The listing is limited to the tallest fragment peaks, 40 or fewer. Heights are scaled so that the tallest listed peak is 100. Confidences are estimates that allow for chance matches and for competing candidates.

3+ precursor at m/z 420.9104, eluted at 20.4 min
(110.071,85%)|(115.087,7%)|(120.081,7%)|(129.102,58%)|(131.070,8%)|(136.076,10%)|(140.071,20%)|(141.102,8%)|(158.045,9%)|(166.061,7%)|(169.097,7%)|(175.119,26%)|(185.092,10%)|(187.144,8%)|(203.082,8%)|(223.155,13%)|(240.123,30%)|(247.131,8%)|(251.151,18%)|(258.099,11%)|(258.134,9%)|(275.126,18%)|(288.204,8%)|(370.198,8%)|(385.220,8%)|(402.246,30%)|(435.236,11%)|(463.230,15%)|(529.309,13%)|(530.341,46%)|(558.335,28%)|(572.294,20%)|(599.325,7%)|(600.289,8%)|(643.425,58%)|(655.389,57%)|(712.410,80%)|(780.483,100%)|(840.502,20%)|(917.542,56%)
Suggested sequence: ETIHHLKNLR
Est. probability: 0.99
Chemical formula: C55H93N19O15; Monoisotopic mass: 1259.7099 Da; Precursor mass error: -0.4 ppm; Share of listed intensity explained: 52%; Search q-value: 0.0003; Protein: DmX-like protein 2 (DMXL2, Q8TDJ6); Location: 310-319; Order not shown by the fragments: E1-I3
Annotation: 110.071 [imm H]; 175.119 [y1]; 223.155 [internal IH-CO]; 247.131 [internal HH-CO]; 251.151 [internal IH]; 275.126 [internal HH]; 288.204 [y2]; 385.220 [y3-NH3]; 402.246 [y3]; 463.230 [b4-H2O]; 530.341 [y4]; 600.289 [b5-H2O]; 643.425 [y5]; 780.483 [y6]; 917.542 [y7]

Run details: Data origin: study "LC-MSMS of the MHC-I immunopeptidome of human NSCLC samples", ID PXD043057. This one is from Homo sapiens. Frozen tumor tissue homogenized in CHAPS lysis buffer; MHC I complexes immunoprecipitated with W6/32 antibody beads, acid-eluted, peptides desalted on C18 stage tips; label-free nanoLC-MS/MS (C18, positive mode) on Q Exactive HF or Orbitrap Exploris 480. Sample conditions: material: lung tumor tissue; clinical group: non-small cell lung carcinoma; extract: MHC class I immunoprecipitation (W6/32), eluted peptides. The peptides went into the measurement without being digested by a protease.